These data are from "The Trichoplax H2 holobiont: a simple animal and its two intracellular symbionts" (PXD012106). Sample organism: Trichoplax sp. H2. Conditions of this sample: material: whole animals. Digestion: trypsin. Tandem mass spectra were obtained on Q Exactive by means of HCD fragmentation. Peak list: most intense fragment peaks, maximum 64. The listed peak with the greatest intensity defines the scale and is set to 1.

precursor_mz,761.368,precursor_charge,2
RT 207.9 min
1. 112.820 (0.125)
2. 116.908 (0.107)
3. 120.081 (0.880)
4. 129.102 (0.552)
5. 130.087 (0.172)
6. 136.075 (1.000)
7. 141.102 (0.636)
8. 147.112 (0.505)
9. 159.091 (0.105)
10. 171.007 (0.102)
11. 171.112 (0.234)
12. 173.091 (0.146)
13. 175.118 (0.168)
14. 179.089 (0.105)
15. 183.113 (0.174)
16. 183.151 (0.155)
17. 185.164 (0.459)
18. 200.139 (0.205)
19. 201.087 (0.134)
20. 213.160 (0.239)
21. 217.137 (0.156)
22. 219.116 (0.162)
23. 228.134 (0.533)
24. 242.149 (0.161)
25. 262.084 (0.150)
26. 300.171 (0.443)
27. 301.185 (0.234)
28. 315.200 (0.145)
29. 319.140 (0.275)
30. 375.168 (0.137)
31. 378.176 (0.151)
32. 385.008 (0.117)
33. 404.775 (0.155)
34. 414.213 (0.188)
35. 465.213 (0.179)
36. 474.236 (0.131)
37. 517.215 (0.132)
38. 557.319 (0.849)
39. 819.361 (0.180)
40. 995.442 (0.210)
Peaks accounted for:
- y1-H2O, 129.102
- y1-NH3, 130.087
- y1, 147.112
- W immonium, 159.091
- b2, 300.171
- y3, 378.176
- b3, 414.213
- y4, 465.213
- y9, 995.442
Suggested sequence: LWNLSTDNLSAC[Carbamidomethyl]K
Assignment confidence: very strong, 98%
Modifications: carbamidomethylation on C12; Chemical formula: C65H104N18O22S; Monoisotopic mass: 1520.7293 Da; Share of listed intensity explained: 23%; Backbone bonds with an ion: 6 of 12; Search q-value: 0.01; Observed mass: 1520.721 Da